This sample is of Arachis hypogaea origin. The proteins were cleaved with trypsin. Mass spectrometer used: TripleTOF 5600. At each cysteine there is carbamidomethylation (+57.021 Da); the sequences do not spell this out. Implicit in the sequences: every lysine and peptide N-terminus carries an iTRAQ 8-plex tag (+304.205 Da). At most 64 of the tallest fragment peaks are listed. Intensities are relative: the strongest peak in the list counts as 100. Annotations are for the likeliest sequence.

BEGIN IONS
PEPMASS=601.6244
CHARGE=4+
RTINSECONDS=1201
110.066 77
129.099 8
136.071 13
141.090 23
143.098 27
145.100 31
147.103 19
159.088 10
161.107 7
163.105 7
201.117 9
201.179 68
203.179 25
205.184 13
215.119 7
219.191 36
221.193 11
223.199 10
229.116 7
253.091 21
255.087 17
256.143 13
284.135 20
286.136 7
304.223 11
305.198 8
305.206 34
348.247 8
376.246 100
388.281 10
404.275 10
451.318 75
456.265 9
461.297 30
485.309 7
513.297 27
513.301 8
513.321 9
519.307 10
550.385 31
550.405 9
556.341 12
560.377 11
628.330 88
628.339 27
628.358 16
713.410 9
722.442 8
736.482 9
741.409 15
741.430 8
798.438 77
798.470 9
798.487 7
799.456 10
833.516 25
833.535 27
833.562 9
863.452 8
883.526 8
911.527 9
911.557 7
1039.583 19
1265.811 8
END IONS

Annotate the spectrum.
376.246 -> b1, 451.318 -> y1, 456.265 -> b6(2+), 485.309 -> a2, 513.301 -> b2, 550.385 -> y2, 628.339 -> b3, 741.430 -> b4, 798.438 -> b5, 833.516 -> y4, 883.526 -> a6, 911.527 -> b6, 1039.583 -> b7, 1265.811 -> y5

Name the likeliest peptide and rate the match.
{"AHDLGLQVKPWVK": "99%"}